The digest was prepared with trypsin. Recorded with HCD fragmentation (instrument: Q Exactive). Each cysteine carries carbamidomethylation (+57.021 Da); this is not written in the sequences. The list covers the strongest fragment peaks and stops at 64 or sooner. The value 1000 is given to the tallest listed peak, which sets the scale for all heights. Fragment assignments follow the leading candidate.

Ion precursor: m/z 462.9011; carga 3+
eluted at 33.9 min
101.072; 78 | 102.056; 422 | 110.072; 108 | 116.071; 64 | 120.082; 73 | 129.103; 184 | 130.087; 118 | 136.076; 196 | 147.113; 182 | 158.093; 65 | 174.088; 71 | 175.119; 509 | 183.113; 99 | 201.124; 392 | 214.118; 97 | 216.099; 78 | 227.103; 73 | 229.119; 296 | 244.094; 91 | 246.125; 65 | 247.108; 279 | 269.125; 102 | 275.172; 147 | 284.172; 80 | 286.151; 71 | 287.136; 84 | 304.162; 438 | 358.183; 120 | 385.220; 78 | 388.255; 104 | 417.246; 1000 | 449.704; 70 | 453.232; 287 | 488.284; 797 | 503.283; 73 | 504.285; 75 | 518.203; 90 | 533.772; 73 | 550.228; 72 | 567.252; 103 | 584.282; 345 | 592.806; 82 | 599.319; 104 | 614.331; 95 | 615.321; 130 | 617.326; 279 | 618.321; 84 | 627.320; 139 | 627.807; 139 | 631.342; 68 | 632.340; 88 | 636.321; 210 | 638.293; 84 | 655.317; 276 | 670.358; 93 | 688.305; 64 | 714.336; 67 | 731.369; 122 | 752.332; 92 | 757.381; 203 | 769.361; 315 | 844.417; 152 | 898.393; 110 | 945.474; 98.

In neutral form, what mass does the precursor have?
Using (m/z − 1.00728) × 3, the mass is 1385.681 Da.

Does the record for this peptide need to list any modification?
No, none.

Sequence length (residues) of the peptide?
The peptide is 13 residues long.

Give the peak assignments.
y1 147.113 | y2 284.172 | y3 385.220 | y6 670.358 | y7 757.381 | y8 844.417 | y9 945.474 | b2 229.119 | y1-H2O 129.103 | y1-NH3 130.087 | a2 201.124 | E immonium 102.056 | H immonium 110.072

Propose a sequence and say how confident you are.
1. VEVNTSSGEVTHK - 98%
Further peaks fit a co-eluting peptide: NSRPEANEALER, charge 3, m/z 462.56; its peaks: y1 175.119 | y2 304.162 | b3 358.183 | y3 417.246 | y4 488.284 | b5 584.282 | y5 617.326 | b6 655.317 | y6 731.369 | b7 769.361